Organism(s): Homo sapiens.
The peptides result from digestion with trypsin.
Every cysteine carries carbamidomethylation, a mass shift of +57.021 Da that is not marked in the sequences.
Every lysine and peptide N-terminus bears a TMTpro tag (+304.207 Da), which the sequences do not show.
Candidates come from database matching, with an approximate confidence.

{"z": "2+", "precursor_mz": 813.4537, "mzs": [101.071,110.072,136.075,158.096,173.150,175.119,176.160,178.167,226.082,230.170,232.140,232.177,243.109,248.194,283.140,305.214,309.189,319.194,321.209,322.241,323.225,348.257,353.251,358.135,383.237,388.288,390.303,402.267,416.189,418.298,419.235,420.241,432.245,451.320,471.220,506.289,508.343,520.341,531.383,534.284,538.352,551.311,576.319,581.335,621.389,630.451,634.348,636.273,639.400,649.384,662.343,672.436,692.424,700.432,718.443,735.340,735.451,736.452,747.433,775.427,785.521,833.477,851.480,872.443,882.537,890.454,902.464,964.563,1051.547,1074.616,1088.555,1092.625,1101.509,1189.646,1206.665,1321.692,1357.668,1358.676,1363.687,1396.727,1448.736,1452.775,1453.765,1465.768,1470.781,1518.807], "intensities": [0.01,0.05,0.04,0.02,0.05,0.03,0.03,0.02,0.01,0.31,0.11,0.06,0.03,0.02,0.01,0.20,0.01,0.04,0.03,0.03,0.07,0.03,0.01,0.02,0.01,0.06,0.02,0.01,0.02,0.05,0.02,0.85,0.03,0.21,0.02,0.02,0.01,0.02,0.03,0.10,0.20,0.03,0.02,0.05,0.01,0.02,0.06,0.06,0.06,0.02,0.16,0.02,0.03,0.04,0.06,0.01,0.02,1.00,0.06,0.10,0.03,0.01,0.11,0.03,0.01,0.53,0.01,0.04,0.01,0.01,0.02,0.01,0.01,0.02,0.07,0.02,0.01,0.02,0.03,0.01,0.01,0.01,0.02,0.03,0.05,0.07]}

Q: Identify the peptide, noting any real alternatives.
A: N[+0.9840]NQLDPTSK - confident

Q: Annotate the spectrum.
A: immonium Q at 101.071, int(NQ) at 243.109, cleaved tag at 305.214, b1 at 420.241, y1 at 451.320, int(NQLD) at 471.220, a2 at 506.289, y2-H2O at 520.341, b2 at 534.284, y2 at 538.352, y3-H2O at 621.389, a3 at 634.348, y3 at 639.400, b3 at 662.343, y4-H2O at 718.443, y4 at 736.452, a4 at 747.433, b4 at 775.427, y5-H2O at 833.477, y5 at 851.480, b5-H2O at 872.443, b5 at 890.454, y6 at 964.563, y7-H2O at 1074.616, b7 at 1088.555, y7 at 1092.625, y8-NH3 at 1189.646, y8 at 1206.665

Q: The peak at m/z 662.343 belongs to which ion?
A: The signal at m/z 662.343 corresponds to b3, namely the first 3 residues (NNQ), charge 1+.

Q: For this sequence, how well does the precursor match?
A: m/z (calc) = 813.4531; error = +0.7 ppm.

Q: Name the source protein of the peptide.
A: Acylglycerol kinase, mitochondrial (AGK, Q53H12), residues 319 to 327.

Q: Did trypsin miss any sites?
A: No.